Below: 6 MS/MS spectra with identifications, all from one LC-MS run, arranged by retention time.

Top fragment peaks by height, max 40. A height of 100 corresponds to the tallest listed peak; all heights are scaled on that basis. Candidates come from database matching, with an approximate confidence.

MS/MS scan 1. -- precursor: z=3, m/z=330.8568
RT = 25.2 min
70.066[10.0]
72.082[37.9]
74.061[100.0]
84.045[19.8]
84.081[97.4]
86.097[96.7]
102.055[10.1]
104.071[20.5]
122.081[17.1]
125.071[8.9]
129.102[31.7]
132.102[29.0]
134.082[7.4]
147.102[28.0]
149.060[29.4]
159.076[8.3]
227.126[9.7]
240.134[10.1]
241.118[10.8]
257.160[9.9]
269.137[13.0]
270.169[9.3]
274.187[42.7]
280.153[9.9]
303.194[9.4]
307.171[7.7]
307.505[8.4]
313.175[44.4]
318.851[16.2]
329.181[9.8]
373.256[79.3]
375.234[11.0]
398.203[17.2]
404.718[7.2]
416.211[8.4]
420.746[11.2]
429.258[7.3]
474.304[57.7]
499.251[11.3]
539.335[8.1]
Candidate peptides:
- KEASTTVRV (confidence 99%)
Mods: none; Formula: C41H75N13O15; Error: -2.0 ppm; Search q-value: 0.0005
Interpreted peaks:
y2: 274.187
y3: 373.256
y4: 474.304
b3: 329.181
b4: 416.211
y2-NH3: 257.160
b2-H2O: 240.134
b2-NH3: 241.118
b4-H2O: 398.203
b5-H2O: 499.251
Imm-V: 72.082
Imm-T: 74.061
Imm-E-H2O: 84.045
Imm-K-NH3: 84.081
Imm-E: 102.055

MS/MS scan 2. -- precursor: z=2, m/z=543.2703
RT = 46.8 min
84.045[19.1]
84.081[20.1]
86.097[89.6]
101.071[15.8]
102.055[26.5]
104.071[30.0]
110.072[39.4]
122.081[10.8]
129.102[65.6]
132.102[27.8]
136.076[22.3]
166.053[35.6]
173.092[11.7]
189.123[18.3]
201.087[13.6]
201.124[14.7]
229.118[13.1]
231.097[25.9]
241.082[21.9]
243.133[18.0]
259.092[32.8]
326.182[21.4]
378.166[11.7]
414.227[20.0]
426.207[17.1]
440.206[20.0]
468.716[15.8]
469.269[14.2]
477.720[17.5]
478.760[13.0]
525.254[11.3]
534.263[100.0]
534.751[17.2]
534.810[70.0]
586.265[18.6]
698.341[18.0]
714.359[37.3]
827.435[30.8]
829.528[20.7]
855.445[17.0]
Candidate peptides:
- EEIKEMHGL (confidence 99%)
Mods: none; Formula: C46H76N12O16S; Error: +3.5 ppm; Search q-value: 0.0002
Interpreted peaks:
y1: 132.102
y2: 189.123
y3: 326.182
y4++: 229.118
y5: 586.265
y6: 714.359
y7++: 414.227
b2: 259.092
b8++: 477.720
b2-H2O: 241.082
b7-H2O++: 440.206
b8-H2O++: 468.716
a1: 102.055
a2: 231.097
prec-H2O++: 534.263
prec-NH3++: 534.751
int(EI): 243.133
Imm-E-H2O: 84.045
Imm-K-NH3: 84.081
Imm-L/I: 86.097
Imm-H: 110.072

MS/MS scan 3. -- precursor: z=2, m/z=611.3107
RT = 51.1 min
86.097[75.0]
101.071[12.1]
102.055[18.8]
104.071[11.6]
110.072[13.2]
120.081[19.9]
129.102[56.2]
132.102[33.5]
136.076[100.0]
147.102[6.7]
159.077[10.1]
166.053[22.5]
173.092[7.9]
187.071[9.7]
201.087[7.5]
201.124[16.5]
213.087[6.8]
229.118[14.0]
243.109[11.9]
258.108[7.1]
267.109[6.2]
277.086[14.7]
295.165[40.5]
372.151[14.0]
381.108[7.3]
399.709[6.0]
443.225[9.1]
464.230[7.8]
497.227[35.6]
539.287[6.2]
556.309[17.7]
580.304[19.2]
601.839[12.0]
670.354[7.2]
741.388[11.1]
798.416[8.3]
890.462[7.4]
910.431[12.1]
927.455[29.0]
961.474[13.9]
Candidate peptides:
- GEKQINQEYL (confidence 99%)
Mods: none; Formula: C53H84N14O19; Error: +2.6 ppm; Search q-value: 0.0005
Interpreted peaks:
y1: 132.102
y2: 295.165
b2: 187.071
b4: 443.225
b5: 556.309
b6: 670.354
b7: 798.416
b7++: 399.709
b8: 927.455
b8++: 464.230
b5-NH3: 539.287
b8-NH3: 910.431
a2: 159.077
int(NQ): 243.109
int(QE): 258.108
int(NQE): 372.151
Imm-L/I: 86.097
Imm-Q: 101.071
Imm-E: 102.055
Imm-Y: 136.076

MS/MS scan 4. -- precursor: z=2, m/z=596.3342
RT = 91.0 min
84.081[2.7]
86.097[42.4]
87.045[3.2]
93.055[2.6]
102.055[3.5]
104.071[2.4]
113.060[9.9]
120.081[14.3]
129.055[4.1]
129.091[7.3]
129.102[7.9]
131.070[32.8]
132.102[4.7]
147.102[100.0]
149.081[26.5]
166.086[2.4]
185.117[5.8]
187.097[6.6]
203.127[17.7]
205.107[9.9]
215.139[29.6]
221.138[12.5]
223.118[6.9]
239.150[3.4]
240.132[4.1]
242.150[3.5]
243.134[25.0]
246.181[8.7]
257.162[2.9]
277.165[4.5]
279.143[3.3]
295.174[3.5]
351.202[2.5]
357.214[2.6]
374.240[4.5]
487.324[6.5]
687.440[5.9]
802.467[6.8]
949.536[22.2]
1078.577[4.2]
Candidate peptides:
- LEFDSIIQKV (confidence 99%)
Mods: none; Formula: C55H90N12O17; Error: -0.7 ppm; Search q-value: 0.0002
Interpreted peaks:
y2: 246.181
y3: 374.240
y4: 487.324
y6: 687.440
y7: 802.467
y8: 949.536
y9: 1078.577
b2: 243.134
y3-NH3: 357.214
a2: 215.139
Imm-K-NH3: 84.081
Imm-L/I: 86.097
Imm-E: 102.055
Imm-F: 120.081

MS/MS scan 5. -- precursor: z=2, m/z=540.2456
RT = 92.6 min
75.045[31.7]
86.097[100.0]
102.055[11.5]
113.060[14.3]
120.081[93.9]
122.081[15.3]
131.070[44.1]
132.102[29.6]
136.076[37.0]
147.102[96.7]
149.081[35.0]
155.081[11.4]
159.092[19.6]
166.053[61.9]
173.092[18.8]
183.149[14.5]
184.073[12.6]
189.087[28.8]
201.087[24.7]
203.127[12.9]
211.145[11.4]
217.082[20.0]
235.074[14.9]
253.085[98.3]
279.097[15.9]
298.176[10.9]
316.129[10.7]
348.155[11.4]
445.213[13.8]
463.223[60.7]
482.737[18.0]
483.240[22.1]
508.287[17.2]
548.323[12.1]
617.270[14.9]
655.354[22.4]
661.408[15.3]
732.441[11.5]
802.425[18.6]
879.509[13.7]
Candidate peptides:
- WEGPFPLSM[Oxidation] (confidence 99%)
Mods: oxidation on M9; Formula: C51H70N10O14S; Error: -2.5 ppm; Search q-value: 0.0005
Interpreted peaks:
y1: 166.053
y2: 253.085
y4: 463.223
b2: 316.129
b5: 617.270
y2-CH4SO: 189.087
y2-H2O: 235.074
y3-H2O: 348.155
y4-H2O: 445.213
int(GP): 155.081
int(PL-CO): 183.149
int(PL): 211.145
int(PLS): 298.176
Imm-L/I: 86.097
Imm-E: 102.055
Imm-F: 120.081
Imm-W: 159.092

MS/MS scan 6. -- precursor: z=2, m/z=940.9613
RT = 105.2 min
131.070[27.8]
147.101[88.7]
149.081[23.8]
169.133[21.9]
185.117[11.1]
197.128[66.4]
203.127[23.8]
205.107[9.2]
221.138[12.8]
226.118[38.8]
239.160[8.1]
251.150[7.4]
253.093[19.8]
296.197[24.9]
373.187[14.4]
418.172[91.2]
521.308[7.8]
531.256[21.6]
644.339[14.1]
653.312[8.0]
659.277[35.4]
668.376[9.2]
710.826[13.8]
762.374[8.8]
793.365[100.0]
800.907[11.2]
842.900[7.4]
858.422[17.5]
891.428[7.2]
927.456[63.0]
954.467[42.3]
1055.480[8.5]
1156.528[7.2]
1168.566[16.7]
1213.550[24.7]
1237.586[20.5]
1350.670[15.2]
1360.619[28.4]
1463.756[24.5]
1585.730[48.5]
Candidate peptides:
- VPVPQFGGGDPADIIHDF (confidence 99%)
Mods: none; Formula: C87H125N21O26; Error: -1.3 ppm; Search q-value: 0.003
Interpreted peaks:
y3: 418.172
y4: 531.256
y5: 644.339
y8: 927.456
y11: 1156.528
y12: 1213.550
y13: 1360.619
y15: 1585.730
y15++: 793.365
y16++: 842.900
y17++: 891.428
b2: 197.128
b3: 296.197
b5: 521.308
b6: 668.376
b10: 954.467
b13: 1237.586
b14: 1350.670
b15: 1463.756
b16++: 800.907
b17++: 858.422
a2: 169.133
int(PQ): 226.118
int(IH): 251.150
int(HD): 253.093
int(PQF): 373.187

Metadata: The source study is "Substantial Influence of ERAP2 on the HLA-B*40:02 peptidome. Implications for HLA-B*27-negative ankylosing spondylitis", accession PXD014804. organism=Homo sapiens. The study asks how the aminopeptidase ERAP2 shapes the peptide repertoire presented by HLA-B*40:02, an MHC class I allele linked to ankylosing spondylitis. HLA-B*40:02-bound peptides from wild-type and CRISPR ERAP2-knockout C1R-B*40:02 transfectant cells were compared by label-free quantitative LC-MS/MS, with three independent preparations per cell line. HLA class I peptides immunopurified from 1x10^9 cells with W6/32 antibody, eluted with 1% TFA, 5 kDa filtered; Reprosil C18-Aqua capillary column, 180 min 7-40% acetonitrile gradient, Q Exactive Plus data-dependent MS/MS. Recorded for this sample: strain: HMy2.C1R transfected with HLA-B*40:02; material: B lymphoblastoid cells; extract: HLA class I-bound peptides (W6/32 immunoaffinity, acid elution). Digestion protocol: none (no protease). The method of fragmentation was HCD.